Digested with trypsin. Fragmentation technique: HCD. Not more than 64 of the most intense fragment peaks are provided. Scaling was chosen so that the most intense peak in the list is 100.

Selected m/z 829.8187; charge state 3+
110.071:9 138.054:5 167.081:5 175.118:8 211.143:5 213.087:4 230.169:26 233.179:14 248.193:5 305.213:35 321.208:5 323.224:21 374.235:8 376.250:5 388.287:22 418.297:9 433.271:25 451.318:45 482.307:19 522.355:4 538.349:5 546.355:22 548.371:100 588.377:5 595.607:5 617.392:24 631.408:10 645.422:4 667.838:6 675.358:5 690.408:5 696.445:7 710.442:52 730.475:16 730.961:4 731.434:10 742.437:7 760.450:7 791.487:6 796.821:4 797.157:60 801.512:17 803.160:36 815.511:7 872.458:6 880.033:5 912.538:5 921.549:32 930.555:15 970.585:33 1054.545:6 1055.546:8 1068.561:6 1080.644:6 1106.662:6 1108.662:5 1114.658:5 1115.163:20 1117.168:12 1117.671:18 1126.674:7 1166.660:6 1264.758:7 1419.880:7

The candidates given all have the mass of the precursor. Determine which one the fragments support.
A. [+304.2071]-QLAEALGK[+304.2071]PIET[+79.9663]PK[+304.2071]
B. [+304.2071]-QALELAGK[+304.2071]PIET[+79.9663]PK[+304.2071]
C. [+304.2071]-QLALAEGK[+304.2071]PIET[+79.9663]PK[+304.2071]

(C)

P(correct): 0.99
Assignments: [(451.32, "y1"), (548.37, "y2"), (1068.56, "y6"), (433.27, "b1"), (546.36, "b2"), (617.39, "b3"), (730.48, "b4"), (801.51, "b5"), (930.56, "b6"), (1419.88, "b8"), (710.44, "b8++"), (815.51, "b10++"), (880.03, "b11++"), (631.41, "y3-H3PO4"), (760.45, "y4-H3PO4"), (970.59, "y6-H3PO4"), (912.54, "b6-H2O"), (921.55, "b12-H3PO4++"), (797.16, "parent-H3PO4+++"), (211.14, "int(PI)"), (690.41, "int(AEGK[+304.2071])"), (305.21, "intact tag")]